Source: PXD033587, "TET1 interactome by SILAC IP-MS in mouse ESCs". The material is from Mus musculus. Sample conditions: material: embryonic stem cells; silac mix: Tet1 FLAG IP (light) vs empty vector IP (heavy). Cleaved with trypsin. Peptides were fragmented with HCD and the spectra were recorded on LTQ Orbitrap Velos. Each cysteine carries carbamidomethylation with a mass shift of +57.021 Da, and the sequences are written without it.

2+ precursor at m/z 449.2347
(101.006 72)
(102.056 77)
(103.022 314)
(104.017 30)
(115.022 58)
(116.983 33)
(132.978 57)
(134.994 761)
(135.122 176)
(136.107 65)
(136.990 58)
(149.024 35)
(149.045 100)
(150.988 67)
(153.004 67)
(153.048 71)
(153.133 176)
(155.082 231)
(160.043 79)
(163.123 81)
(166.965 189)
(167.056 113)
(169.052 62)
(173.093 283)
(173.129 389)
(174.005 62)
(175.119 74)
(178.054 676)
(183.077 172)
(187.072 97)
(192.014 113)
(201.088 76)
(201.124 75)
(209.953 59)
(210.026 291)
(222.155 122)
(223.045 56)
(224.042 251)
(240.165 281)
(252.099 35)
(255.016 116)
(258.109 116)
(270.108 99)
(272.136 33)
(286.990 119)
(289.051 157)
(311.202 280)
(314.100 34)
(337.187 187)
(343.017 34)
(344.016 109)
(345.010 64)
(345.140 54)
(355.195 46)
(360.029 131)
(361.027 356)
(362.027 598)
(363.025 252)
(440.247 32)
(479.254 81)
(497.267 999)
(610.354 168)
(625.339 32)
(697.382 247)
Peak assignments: 102.056 is a_1, 135.122 is y_1-18, 136.107 is y_1-17, 153.133 is y_1, 173.093 is a_2, 183.077 is b_2-18, 201.088 is b_2, 222.155 is y_2-18, 240.165 is y_2, 258.109 is internal-GEA, 270.108 is b_3-18, 311.202 is y_3, 345.140 is internal-GEAS, 440.247 is y_4, 479.254 is y_5-18, 497.267 is y_5, 610.354 is y_6, 697.382 is y_7
Potential peptides:
* EASLGEASK(+6.02) (99%)
Calculated monoisotopic mass: 896.4547 Da; Cleavages seen: 7 of 8; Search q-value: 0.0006; Protein match: Spectrin beta chain, non-erythrocytic 1 (Sptbn1, Q62261); Residues: 1055-1063; Organism: Mus musculus; Measured neutral mass: 896.455 Da; Residues whose order the peaks leave open: E1-A2